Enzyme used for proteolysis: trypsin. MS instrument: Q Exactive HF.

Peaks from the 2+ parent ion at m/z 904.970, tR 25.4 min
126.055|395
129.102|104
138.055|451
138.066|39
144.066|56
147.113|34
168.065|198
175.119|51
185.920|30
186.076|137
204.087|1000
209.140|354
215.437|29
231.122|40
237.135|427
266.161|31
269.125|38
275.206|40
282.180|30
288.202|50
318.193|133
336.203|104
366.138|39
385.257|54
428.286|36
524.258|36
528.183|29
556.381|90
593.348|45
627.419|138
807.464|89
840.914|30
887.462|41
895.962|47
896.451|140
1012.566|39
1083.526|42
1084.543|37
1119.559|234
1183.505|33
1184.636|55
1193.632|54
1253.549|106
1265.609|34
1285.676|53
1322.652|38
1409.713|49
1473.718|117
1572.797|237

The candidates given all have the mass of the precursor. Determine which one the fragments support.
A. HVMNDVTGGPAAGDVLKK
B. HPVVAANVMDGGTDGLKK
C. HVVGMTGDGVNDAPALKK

Best fit: C

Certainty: 99%
Assignments: y1-H2O (129.102), y1 (147.113), a2 (209.140), b2 (237.135), y2 (275.206), PAL internal (282.180), b3-H2O (318.193), b3 (336.203), b5 (524.258), y5 (556.381), y6 (627.419), p-H2O^2 (895.962), p-NH3^2 (896.451), y10 (1012.566), y12 (1184.636), b13 (1253.549), y13 (1285.676), y15 (1473.718), y16 (1572.797)